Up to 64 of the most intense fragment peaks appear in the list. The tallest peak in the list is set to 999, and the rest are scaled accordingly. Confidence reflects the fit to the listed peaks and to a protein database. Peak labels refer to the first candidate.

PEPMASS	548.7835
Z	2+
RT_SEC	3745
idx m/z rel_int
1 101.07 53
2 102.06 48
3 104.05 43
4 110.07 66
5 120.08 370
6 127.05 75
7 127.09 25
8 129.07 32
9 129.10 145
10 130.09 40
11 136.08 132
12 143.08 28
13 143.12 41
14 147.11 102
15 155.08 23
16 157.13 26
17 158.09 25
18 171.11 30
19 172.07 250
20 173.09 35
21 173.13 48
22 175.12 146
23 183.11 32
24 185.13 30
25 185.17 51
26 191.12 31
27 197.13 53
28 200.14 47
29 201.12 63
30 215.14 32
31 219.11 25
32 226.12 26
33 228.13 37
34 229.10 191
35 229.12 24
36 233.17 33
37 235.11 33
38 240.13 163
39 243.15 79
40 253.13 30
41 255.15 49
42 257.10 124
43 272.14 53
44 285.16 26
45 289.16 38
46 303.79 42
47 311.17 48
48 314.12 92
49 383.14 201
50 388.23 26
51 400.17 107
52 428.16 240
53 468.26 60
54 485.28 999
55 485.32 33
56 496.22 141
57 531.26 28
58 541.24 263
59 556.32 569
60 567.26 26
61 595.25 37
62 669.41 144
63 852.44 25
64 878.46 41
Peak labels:
175.12	y1
289.16	y2
388.23	y3
485.28	y4
556.32	y5
669.41	y6
257.10	b2
314.12	b3
428.16	b4
541.24	b5
158.09	y1-17
272.14	y2-17
468.26	y4-17
595.25	b6-17
229.10	a2
400.17	a4
143.12	int(LG-28)
157.13	int(LA-28)
171.11	int(LG)
172.07	int(GN)
185.13	int(LA)
197.13	int(PV)
200.14	int(NL-28)
228.13	int(NL)
285.16	int(LGN)
311.17	int(PVN)
Proposed peptide: C[+39.9949]LGNLAPVNR (medium, 75%); anything else (very low, 25%)
Measured neutral mass: 1095.552 Da

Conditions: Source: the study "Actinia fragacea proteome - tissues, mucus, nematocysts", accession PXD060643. Derived from Actinia fragacea. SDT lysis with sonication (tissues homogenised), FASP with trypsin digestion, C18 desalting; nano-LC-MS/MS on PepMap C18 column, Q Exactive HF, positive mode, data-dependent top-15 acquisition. Sample details: extract: SDT buffer protein extract, trypsin digest. Peptides were generated by digestion with trypsin. The spectra come from Q Exactive HF, and fragmentation was by HCD.